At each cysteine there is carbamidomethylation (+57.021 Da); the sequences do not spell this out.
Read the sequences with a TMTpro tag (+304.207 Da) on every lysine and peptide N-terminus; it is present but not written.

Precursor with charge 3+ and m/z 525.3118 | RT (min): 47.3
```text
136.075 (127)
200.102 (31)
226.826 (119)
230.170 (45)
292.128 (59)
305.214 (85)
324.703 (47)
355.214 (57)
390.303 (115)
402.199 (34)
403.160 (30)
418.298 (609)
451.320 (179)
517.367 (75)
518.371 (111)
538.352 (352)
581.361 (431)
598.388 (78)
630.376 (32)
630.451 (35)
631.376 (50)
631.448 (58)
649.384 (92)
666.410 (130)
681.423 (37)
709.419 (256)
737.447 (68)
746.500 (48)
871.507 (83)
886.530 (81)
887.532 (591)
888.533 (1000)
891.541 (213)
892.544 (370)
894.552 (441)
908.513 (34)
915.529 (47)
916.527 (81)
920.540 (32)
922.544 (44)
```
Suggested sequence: IYQQAQSK
Match confidence: secure
Monoisotopic mass: 1572.9121 Da
Share of listed intensity explained: 40%
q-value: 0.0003
Source protein: General secretory pathway protein K (Bd1587, Q6MMN9)
Position in protein: 54-61
Assignments:
136.075  imm(Y)
305.214  tag ion
324.703  y3-18(2+)
390.303  a1
418.298  b1
451.320  y1
538.352  y2
581.361  b2
649.384  y3-17
666.410  y3
681.423  a3
709.419  b3
737.447  y4
908.513  b5

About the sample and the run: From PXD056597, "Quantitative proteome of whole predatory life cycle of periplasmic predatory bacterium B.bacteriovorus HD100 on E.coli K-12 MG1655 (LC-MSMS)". The sample is from Bdellovibrio bacteriovorus HD100. Recorded for this sample: strain: HD100 and K-12 MG1655; material: cell pellet; genotype: wild type; medium: Ca/HEPES buffer. Peptides were produced with trypsin as the protease. Measurements were performed with Orbitrap Fusion Lumos as the instrument.